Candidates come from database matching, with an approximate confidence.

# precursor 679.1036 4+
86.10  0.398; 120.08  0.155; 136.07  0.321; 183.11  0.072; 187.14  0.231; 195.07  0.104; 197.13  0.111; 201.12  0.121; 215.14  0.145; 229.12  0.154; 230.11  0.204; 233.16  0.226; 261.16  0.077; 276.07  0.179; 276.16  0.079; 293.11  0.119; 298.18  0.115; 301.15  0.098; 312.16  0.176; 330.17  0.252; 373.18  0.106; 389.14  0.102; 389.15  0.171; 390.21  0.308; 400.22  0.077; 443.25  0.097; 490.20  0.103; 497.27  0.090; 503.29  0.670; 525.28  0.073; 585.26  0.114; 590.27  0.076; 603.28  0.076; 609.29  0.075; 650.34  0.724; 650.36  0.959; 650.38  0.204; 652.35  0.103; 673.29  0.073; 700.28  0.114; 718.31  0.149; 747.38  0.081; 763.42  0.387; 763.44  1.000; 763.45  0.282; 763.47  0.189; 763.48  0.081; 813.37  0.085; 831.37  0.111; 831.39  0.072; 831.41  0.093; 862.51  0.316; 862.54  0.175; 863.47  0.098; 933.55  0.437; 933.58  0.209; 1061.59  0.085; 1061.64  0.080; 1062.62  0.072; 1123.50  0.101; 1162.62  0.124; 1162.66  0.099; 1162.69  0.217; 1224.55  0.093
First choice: LDTLC[+57.0215]DLYETLTITQAVIFLNTR, moderate; or LDTLC[+57.0215]DLYETLTITQAVIFINTR, very weak
Precursor neutral mass: 2712.385 Da
Identified fragments for the first candidate: y5 650.36, y4 503.29, y8 933.55, imm(L/I) 86.10, imm(Y) 136.07, y7 862.51, y3 390.21, y6 763.45, b3 330.17, internal TL-28 187.14, internal TQ 230.11, b3-18 312.16, imm(F) 120.08, b2 229.12, b6 718.31, internal TL 215.14, a2 201.12, internal YE 293.11, b5-18 585.26, b6-18 700.28, internal TL-18 197.13, y3-17 373.18, b9 1123.50, y10 1162.66, b4 443.25, b10 1224.55, y9 1061.59, b7-18 813.37, y2 276.16, b5 603.28, b7 831.39

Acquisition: The sample was sourced from Homo sapiens. Digestion protease: trypsin. These spectra were measured on TripleTOF 5600.